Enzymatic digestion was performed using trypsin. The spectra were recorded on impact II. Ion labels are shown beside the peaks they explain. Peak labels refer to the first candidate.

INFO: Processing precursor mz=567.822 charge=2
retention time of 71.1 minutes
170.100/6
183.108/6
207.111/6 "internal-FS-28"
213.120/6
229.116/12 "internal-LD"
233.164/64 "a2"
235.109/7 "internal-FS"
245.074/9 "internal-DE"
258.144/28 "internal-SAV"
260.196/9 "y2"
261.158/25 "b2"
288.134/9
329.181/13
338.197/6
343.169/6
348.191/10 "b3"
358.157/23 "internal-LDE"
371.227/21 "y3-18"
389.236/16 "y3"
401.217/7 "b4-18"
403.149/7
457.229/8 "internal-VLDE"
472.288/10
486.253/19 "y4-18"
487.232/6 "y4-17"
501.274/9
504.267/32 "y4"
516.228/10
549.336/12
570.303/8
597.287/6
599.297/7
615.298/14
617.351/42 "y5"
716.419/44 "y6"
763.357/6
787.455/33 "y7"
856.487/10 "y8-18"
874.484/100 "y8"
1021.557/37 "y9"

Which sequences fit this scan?
* IFSAVLDELK, probability 99%

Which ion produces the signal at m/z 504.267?
The ion at m/z 504.267 is y4, corresponding to the last 4 residues (DELK), charge 1+.

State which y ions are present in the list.
y2, y3, y4, y5, y6, y7, y8 and y9.

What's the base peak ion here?
m/z 874.484 is identified as y8, representing the last 8 residues (SAVLDELK), charge 1+.